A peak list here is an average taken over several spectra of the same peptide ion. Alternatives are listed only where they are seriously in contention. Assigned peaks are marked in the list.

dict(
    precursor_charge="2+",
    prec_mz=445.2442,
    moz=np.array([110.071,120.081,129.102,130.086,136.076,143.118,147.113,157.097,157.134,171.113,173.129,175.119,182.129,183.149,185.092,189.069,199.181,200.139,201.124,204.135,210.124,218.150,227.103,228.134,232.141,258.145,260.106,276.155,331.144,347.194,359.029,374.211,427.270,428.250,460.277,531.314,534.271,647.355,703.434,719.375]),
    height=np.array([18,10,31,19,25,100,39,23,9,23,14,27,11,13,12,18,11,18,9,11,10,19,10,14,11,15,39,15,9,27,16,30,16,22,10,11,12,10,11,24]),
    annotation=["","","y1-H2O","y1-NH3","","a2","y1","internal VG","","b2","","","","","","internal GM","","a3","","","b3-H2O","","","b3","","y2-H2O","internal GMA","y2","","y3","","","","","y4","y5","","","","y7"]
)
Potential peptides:
1. AVGMAIAEK	99%
Modified residues: none; Formula: C38H68N10O12S; Intensity explained: 56%; Bonds covered: 7 of 8; From protein: Transketolase 1 (tktA, P27302); Organism: Escherichia coli

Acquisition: Sampled organism(s): Escherichia coli. Fragmentation was carried out by HCD.